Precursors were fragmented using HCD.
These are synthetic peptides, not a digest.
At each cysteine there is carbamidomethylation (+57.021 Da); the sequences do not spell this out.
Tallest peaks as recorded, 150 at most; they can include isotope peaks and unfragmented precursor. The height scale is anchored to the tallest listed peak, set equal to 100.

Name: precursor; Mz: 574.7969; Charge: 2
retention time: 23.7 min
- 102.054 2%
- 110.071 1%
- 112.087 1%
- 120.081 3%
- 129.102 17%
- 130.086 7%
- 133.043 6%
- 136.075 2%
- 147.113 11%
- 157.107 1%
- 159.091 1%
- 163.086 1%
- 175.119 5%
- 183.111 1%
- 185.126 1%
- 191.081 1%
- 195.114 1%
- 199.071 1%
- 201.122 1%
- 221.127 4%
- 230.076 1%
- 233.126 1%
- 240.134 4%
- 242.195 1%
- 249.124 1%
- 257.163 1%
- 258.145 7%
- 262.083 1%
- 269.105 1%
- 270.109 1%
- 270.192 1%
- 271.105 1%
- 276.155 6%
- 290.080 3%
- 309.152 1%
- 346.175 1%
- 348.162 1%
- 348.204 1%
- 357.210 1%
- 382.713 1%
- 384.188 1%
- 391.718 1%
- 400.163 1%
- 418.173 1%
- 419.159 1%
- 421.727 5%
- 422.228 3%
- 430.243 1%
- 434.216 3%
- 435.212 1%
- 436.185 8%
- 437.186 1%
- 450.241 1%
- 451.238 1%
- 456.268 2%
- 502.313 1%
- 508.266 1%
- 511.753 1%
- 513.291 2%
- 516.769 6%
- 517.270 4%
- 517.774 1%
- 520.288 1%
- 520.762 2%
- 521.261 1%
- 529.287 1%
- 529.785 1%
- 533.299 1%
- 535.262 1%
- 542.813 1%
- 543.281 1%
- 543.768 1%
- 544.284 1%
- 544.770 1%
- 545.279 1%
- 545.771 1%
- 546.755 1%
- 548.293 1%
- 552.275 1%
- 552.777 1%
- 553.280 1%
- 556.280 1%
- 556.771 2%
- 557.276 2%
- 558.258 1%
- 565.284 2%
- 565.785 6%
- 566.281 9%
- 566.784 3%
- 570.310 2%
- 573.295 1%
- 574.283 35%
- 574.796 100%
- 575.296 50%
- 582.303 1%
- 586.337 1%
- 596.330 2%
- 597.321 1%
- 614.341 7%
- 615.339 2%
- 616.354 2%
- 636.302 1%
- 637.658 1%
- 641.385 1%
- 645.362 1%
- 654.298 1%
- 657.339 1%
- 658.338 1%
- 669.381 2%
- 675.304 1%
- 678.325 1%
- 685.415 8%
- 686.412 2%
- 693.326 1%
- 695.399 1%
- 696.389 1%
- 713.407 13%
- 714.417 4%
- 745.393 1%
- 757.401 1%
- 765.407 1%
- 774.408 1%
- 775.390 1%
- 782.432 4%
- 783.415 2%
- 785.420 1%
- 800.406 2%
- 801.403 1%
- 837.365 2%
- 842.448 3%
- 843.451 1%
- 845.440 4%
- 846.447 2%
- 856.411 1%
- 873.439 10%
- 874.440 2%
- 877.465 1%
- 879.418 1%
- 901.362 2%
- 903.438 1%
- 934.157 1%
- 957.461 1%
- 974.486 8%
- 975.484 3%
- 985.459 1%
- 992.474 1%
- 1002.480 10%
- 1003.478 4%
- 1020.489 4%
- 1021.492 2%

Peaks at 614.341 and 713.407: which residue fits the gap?
The step is 99.066; valine (V) has residue mass 99.068 and matches it.

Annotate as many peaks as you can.
| m/z | ion |
|---|---|
| 102.054 | imm(E) |
| 112.087 | imm(R-NH3) |
| 129.102 | y1-H2O |
| 130.086 | y1-NH3 |
| 133.043 | imm(C(cam)) |
| 147.113 | y1 |
| 159.091 | imm(W) |
| 183.111 | internal TV-H2O |
| 201.122 | internal TV |
| 242.195 | a2 |
| 258.145 | y2-H2O |
| 262.083 | internal CE-CO |
| 270.192 | b2 |
| 276.155 | y2 |
| 290.080 | internal CE |
| 348.204 | b6-H2O++ |
| 357.210 | b6++ |
| 418.173 | y3-H2O |
| 419.159 | y3-NH3 |
| 436.185 | y3 |
| 437.186 | y3 iso1 |
| 456.268 | b3 |
| 513.291 | b4 |
| 535.262 | y4 |
| 565.785 | precursor-H2O++ |
| 566.281 | precursor-NH3++ |
| 566.784 | precursor-NH3++ iso1 |
| 574.796 | precursor++ |
| 575.296 | precursor++ iso1 |
| 596.330 | b5-H2O |
| 597.321 | b5-NH3 |
| 614.341 | b5 |
| 615.339 | b5 iso1 |
| 636.302 | y5 |
| 675.304 | y6-H2O |
| 685.415 | a6 |
| 693.326 | y6 |
| 695.399 | b6-H2O |
| 696.389 | b6-NH3 |
| 713.407 | b6 |
| 714.417 | b6 iso1 |
| 845.440 | a7 |
| 846.447 | a7 iso1 |
| 856.411 | b7-NH3 |
| 873.439 | b7 |
| 874.440 | b7 iso1 |
| 974.486 | y8-H2O |
| 975.484 | y8-H2O iso1 |
| 985.459 | b8-NH3 |
| 992.474 | y8 |
| 1002.480 | b8 |
| 1003.478 | b8 iso1 |

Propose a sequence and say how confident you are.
{"RIWGTVCEK": "99%"}

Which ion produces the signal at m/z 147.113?
Identity of m/z 147.113: y1 - the last residue (K), charge 1+.

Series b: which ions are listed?
b2, b3, b4, b5, b6, b7 and b8.